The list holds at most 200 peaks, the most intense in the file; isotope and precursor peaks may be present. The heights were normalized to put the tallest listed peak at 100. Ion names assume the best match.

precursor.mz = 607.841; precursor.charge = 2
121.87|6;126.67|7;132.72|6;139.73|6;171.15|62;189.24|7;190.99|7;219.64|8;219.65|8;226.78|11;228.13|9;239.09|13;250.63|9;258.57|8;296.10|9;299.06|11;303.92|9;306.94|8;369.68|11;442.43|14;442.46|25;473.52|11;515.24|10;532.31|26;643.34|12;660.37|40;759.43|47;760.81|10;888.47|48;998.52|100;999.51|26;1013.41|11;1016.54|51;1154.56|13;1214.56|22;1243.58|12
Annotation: 171.15 a2, 228.13 internal VQ, 532.31 y5, 643.34 y6-NH3, 660.37 y6, 759.43 y7, 888.47 y8, 998.52 y9-H2O, 999.51 y9-NH3, 1016.54 y9
Best match: VVQEVQSANLK
Estimated probability: 99%
Modifications: none | Calculated monoisotopic mass: 1213.6667 Da | Matched intensity: 61% | Bonds covered: 5 of 10 | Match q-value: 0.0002 | Measured neutral mass: 1213.667 Da | Residues the ladder does not order: S7-K11

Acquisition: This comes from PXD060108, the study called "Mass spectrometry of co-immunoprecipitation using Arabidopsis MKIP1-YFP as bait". The biological source of the sample is Arabidopsis thaliana. Co-immunoprecipitation with anti-YFP beads coupled to shotgun proteomics was used to identify proteins bound to the plastid protein MKIP1 in Arabidopsis lines expressing MKIP1-YFP, with untransformed wild-type (Col-0) plants as controls. Three independent experiments with multiple replicate plants were analysed separately. Sample details: strain: Col-0; extract: anti-YFP co-immunoprecipitate. Digestion protease: trypsin. Note that the instrument was Q Exactive. Charge deconvolution was applied to those fragments whose charge was readable.